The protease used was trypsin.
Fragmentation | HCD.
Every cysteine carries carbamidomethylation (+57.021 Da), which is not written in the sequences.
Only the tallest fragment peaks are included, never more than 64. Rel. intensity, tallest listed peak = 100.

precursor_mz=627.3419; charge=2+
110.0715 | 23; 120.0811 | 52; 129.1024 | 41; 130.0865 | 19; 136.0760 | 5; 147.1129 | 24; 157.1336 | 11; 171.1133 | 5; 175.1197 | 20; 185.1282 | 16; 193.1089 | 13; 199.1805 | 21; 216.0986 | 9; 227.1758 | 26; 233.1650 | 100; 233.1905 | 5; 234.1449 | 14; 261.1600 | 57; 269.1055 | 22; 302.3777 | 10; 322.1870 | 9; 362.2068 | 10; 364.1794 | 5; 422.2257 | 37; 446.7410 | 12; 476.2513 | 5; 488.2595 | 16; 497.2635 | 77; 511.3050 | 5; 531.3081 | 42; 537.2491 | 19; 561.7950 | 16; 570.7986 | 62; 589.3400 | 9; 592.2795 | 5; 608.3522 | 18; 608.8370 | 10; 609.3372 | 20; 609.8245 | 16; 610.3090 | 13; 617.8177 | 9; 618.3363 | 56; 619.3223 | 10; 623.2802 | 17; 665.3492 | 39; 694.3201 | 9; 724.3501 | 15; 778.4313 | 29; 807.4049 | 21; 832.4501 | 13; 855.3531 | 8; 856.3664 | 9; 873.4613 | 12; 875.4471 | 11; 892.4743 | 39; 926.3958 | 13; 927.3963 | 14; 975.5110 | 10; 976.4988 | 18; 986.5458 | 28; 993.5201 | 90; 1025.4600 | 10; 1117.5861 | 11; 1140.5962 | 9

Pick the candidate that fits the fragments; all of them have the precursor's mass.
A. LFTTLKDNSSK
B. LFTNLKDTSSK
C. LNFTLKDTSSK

Option: B; peptide: LFTNLKDTSSK.

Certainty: firm
Fragment matches: 147.11 -> y1; 234.14 -> y2; 422.23 -> y4; 537.25 -> y5; 665.35 -> y6; 778.43 -> y7; 892.47 -> y8; 446.74 -> y8 2+; 993.52 -> y9; 497.26 -> y9 2+; 1140.60 -> y10; 570.80 -> y10 2+; 261.16 -> b2; 362.21 -> b3; 476.25 -> b4; 589.34 -> b5; 832.45 -> b7; 129.10 -> y1-H2O; 130.09 -> y1-NH3; 875.45 -> y8-NH3; 975.51 -> y9-H2O; 976.50 -> y9-NH3; 488.26 -> y9-H2O 2+; 561.80 -> y10-H2O 2+; 233.17 -> a2; 618.34 -> precursor-H2O 2+; 216.10 -> TN internal; 120.08 -> immonium F